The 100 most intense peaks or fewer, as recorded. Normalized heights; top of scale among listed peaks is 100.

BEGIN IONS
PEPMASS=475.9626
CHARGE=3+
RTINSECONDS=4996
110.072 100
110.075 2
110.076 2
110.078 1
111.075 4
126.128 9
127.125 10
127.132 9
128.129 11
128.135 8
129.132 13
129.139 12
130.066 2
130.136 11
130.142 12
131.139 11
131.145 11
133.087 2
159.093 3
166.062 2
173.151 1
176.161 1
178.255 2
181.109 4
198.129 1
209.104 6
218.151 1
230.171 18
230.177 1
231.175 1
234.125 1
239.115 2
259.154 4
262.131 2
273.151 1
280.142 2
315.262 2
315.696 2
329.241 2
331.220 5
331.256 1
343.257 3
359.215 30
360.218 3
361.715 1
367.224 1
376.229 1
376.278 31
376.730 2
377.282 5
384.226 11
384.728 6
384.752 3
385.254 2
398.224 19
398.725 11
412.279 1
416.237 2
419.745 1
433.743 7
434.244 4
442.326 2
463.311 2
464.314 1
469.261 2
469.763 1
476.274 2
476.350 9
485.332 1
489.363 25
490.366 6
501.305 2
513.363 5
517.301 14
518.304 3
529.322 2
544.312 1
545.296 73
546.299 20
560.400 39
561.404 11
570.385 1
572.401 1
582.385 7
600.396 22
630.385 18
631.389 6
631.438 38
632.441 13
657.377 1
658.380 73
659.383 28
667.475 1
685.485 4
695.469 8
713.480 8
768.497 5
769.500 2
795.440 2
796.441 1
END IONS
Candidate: (tmt)-EWIHAALK(tmt), near certain
Mods: a TMT 6/10/11-plex tag on the N-terminus and a TMT 6/10/11-plex tag on K8
Mass error: +8.0 ppm
Protein's organism: Desulfitobacterium hafniense
Peak labels: Imm-H (110.07), reporter ion (126.13), reporter ion (127.13), reporter ion (127.13), reporter ion (128.13), reporter ion (128.14), reporter ion (129.13), reporter ion (129.14), reporter ion (130.14), reporter ion (130.14), reporter ion (131.14), reporter ion (131.15), Imm-W (159.09), int HA-28 (181.11), int HA (209.10), intact tag (230.17), intact tag 13C (231.18), int HAA (280.14), a1 (331.22), b1 (359.22), b1 13C (360.22), y1 (376.28), y1 13C (377.28), y5^2 (384.75), y5^2 13C (385.25), b4^2 (398.22), b4^2 13C (398.73), b5^2 (433.74), b5^2 13C (434.24), b6^2 (469.26), b6^2 13C (469.76), y2 (489.36), y2 13C (490.37), a2 (517.30), a2 13C (518.30), b2 (545.30), b2 13C (546.30), y3 (560.40), y3 13C (561.40), a3 (630.39), a3 13C (631.39), y4 (631.44), y4 13C (632.44), b3 (658.38), b3 13C (659.38), y5 (768.50), y5 13C (769.50), b4 (795.44), b4 13C (796.44)

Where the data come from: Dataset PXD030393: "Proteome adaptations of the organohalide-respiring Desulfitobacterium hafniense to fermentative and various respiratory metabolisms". Source organism: Desulfitobacterium hafniense DCB-2. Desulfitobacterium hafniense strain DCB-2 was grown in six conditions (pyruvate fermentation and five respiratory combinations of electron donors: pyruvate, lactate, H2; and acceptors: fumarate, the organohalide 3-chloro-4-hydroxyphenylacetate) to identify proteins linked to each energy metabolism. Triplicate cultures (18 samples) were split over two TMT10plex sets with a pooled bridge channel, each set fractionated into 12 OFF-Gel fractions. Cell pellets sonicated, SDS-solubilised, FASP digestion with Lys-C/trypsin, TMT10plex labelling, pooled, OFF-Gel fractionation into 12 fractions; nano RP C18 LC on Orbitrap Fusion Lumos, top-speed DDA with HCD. Experimental condition: strain: DCB-2; material: cells; extract: OFF-Gel peptide fraction; fraction: 09. Protease used: trypsin. Acquisition: HCD on Orbitrap Fusion Lumos.